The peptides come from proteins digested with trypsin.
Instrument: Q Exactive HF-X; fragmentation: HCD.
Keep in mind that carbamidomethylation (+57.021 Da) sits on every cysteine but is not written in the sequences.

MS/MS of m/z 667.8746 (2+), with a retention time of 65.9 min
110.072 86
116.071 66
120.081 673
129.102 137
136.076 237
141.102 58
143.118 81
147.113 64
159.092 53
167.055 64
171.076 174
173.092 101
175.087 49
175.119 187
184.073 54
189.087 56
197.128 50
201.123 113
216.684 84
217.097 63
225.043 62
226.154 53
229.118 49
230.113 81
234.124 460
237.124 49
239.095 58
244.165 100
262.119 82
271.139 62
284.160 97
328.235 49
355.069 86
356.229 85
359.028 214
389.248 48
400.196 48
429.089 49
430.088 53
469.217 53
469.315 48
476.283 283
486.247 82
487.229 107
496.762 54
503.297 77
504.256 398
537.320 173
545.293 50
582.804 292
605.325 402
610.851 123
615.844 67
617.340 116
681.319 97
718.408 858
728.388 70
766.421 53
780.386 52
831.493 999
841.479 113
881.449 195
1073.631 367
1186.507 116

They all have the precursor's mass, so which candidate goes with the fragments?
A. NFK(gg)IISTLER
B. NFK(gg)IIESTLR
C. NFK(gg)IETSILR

B fits best. The b and y ion matches total 10 for A, 12 for B and 9 for C.

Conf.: 99%
Annotation:
831.49,y(7)
718.41,y(6)
120.08,imm F
234.12,a(2)
605.33,y(5)
504.26,b(3)
1073.63,y(8)
476.28,y(4)
175.12,y(1)
171.08,int. ST-18
537.32,y(8)^2+
610.85,y(9)^2+
617.34,b(4)
487.23,b(3)-17
356.23,int. K(gg)I
486.25,b(3)-18
262.12,b(2)
503.30,int. FK(gg)I
189.09,int. ST
328.24,int. K(gg)I-28
469.32,int. K(gg)II
389.25,y(3)